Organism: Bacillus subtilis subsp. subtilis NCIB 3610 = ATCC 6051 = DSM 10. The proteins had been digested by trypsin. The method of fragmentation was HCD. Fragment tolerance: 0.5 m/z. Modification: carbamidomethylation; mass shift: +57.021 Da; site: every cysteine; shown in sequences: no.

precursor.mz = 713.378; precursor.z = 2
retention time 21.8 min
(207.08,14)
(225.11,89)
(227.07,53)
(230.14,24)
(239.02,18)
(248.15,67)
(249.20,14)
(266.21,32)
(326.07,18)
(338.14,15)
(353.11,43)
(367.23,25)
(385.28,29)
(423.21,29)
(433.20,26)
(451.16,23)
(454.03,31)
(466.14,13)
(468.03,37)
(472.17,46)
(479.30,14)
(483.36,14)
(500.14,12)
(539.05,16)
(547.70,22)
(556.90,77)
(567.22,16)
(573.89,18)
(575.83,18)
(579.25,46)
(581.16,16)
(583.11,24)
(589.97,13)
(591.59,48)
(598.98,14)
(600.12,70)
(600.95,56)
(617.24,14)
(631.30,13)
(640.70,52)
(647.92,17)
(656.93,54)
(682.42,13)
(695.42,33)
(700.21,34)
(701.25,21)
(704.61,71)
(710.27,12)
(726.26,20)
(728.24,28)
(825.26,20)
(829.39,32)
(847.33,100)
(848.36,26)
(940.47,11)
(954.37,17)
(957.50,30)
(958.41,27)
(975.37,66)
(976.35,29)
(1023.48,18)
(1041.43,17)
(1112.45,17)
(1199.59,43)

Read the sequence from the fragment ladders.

Precursor record: m/z 713.378 | charge 2+ | neutral mass 1424.741 Da.

y series | from C-terminus | start H2O + H+ (19.018):
y2 248.15: +229.13 = a gap, perhaps D + N, or K/Q + T
y4 472.17: +224.02 = a gap, perhaps H + S
y6 700.21: +228.04 = a gap, perhaps D + L/I, or E + V, or M + P, or N + N
y7 847.33: +147.12 = F
y8 975.37: +128.04 = K/Q
y9 1112.45: +137.08 = H
y10 1199.59: +87.14 = S
Subtract the last y ion from the whole peptide (MH+): 226.16 = a gap, perhaps E + P, or L/I + L/I

The b series goes from the N-terminus, and its starting value is a proton (1.007):
b2 227.07: +226.06 = a gap, perhaps E + P, or L/I + L/I
b4 451.16: +224.09 = a gap, perhaps H + S
b5 579.25: +128.09 = K/Q
b6 726.26: +147.01 = F
b7 825.26: +99.00 = V
b8 954.37: +129.11 = E
b9 1041.43: +87.06 = S
Spacing between the final b ion and MH+ minus water: 366.31 = an unassigned stretch

Given the precursor mass, the b ion at 1041.43 and the y ion at 248.15 break bonds that are 137.18 apart: H

Together the steps give <gap 226.06>SH(K/Q)FVESH<gap 229.13>, with each open stretch written as its mass.

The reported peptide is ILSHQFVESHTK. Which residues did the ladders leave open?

- IL: calculated 226.168, observed 226.06
- TK: calculated 229.143, observed 229.13
The peptide's calculated mass is 1424.741 Da.

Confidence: 99%
Fragment matches: 227.07 (b(2)) | 230.14 (y(2)-H2O) | 248.15 (y(2)) | 423.21 (a(4)) | 433.20 (b(4)-H2O) | 451.16 (b(4)) | 472.17 (y(4)) | 556.90 (y(9)++) | 579.25 (b(5)) | 600.12 (y(10)++) | 656.93 (y(11)++) | 700.21 (y(6)) | 704.61 (parent-H2O++) | 726.26 (b(6)) | 825.26 (b(7)) | 847.33 (y(7)) | 848.36 (y(7) isotope) | 954.37 (b(8)) | 975.37 (y(8)) | 976.35 (y(8) isotope) | 1023.48 (b(9)-H2O) | 1041.43 (b(9)) | 1112.45 (y(9)) | 1199.59 (y(10))